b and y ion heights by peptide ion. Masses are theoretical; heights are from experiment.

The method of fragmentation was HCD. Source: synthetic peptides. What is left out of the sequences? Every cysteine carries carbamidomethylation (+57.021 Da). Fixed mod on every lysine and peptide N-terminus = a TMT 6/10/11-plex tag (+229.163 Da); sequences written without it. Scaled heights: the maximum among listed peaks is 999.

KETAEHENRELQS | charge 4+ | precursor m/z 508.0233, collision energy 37
106.050 , 110 y1
234.108 , 10 y2
294.218 , 20 b1^2
358.739 , 90 b2^2
385.557 , 110 b6^3
409.263 , 120 b3^2
428.571 , 60 b7^3
444.781 , 230 b4^2
466.586 , 30 b8^3
509.303 , 999 b5^2
518.619 , 140 b9^3
561.634 , 390 b10^3
577.832 , 120 b6^2
599.328 , 200 b11^3
632.336 , 20 y5
642.014 , 70 b12^3
642.353 , 180 b7^2
699.375 , 30 b8^2
746.379 , 70 y6
841.947 , 20 b10^2
875.422 , 70 y7
1012.481 , 10 y8
1017.598 , 20 b5

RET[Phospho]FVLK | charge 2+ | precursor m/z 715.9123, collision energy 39
376.276 , 999 y1
386.271 , 549 b1
489.360 , 559 y2
515.314 , 150 b2
735.497 , 519 y4

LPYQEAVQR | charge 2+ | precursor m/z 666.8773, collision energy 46
175.119 , 869 y1
303.178 , 170 y2
343.254 , 999 b1
402.246 , 110 y3
440.307 , 130 b2
473.283 , 360 y4
602.326 , 100 y5
603.370 , 430 b3
730.384 , 110 y6
731.429 , 230 b4
860.472 , 190 b5
893.448 , 130 y7
931.509 , 60 b6
990.500 , 370 y8

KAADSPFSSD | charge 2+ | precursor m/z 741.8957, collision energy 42
134.045 , 136 y1
221.077 , 318 y2
308.109 , 45 y3
466.284 , 999 b5^2
514.811 , 500 b6^2
587.428 , 363 b1
588.345 , 136 b7^2
658.465 , 182 b2
729.502 , 91 b3
844.529 , 590 b4
931.561 , 136 b5

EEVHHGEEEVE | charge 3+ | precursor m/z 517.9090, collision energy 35
148.060 , 480 y1
247.129 , 60 y2
431.224 , 110 b5^2
459.735 , 160 b6^2
488.255 , 80 b2
524.256 , 220 b7^2
587.324 , 80 b3
588.778 , 509 b8^2
653.299 , 999 b9^2
702.833 , 80 b10^2
724.383 , 260 b4
861.442 , 40 b5

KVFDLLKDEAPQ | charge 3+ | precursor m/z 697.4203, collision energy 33
147.076 , 110 y1
244.129 , 999 y2
294.218 , 40 b1^2
315.166 , 80 y3
343.752 , 60 b2^2
417.286 , 60 b3^2
474.800 , 519 b4^2
531.342 , 90 b5^2
587.428 , 20 b1
587.884 , 70 b6^2
766.513 , 40 b7^2
824.026 , 70 b8^2
888.547 , 190 b9^2
916.494 , 30 y6
924.066 , 350 b10^2
948.592 , 20 b4
1029.578 , 20 y7
1142.662 , 50 y8

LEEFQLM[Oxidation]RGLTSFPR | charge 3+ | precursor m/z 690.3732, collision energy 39
175.119 , 620 y1
210.124 , 11 y3^2
272.172 , 402 y2
343.254 , 425 b1
419.240 , 161 y3
467.267 , 161 y8^2
472.297 , 402 b2
506.272 , 253 y4
601.339 , 999 b3
607.320 , 321 y5
720.404 , 310 y6
748.408 , 448 b4
777.425 , 528 y7
825.940 , 34 b12^2
876.466 , 517 b5
948.000 , 57 b14^2
989.551 , 103 b6

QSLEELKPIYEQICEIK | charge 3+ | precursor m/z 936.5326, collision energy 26
358.229 , 210 b1
376.276 , 430 y1
445.261 , 80 b2
446.262 , 20 y5^2
489.360 , 210 y2
558.345 , 70 b3
618.402 , 110 y3
643.890 , 999 b7^2
656.344 , 20 y8^2
687.387 , 100 b4
692.416 , 50 b8^2
748.958 , 240 b9^2
761.413 , 70 y10^2
778.433 , 330 y4
816.430 , 130 b5
830.490 , 160 b10^2
891.517 , 150 y5
895.011 , 240 b11^2
929.514 , 110 b6
940.042 , 50 y11^2
959.040 , 170 b12^2
996.584 , 80 y12^2
1015.582 , 200 b13^2
1019.576 , 130 y6
1061.105 , 50 y13^2
1095.598 , 30 b14^2
1125.626 , 30 y14^2
1148.618 , 70 y7
1160.119 , 40 b15^2
1225.684 , 30 y16^2
1286.772 , 60 b7
1311.682 , 80 y8
1521.818 , 150 y10

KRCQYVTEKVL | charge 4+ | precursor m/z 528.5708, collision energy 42
132.102 , 400 y1
231.170 , 440 y2
248.515 , 80 b2^3
294.218 , 60 b1^2
301.858 , 90 b3^3
344.544 , 410 b4^3
372.268 , 110 b2^2
398.899 , 659 b5^3
431.922 , 529 b6^3
452.284 , 310 b3^2
465.604 , 260 b7^3
508.618 , 569 b8^3
508.952 , 280 y10^3
516.313 , 410 b4^2
597.845 , 739 b5^2
627.704 , 999 b9^3
647.379 , 400 b6^2
660.727 , 70 b10^3
697.903 , 310 b7^2
717.471 , 300 y4
762.424 , 450 b8^2
762.924 , 539 y10^2
818.518 , 500 y5

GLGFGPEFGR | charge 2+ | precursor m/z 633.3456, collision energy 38
175.119 , 729 y1
232.140 , 160 y2
287.192 , 579 b1
379.209 , 999 y3
400.276 , 380 b2
457.297 , 400 b3
508.251 , 10 y4
604.366 , 350 b4
605.304 , 80 y5
661.387 , 699 b5
662.326 , 110 y6
758.440 , 20 b6
809.394 , 70 y7
866.416 , 200 y8
887.482 , 440 b7
979.500 , 70 y9
1034.551 , 60 b8
1091.572 , 110 b9

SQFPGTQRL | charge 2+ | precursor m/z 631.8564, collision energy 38
132.102 , 30 y1
288.203 , 60 y2
317.202 , 390 b1
336.195 , 10 y6^2
416.262 , 60 y3
445.261 , 729 b2
517.309 , 20 y4
566.309 , 330 b8^2
574.331 , 60 y5
592.329 , 999 b3
671.383 , 440 y6
689.382 , 30 b4
746.403 , 200 b5
818.452 , 140 y7
847.451 , 150 b6
946.510 , 100 y8
975.510 , 80 b7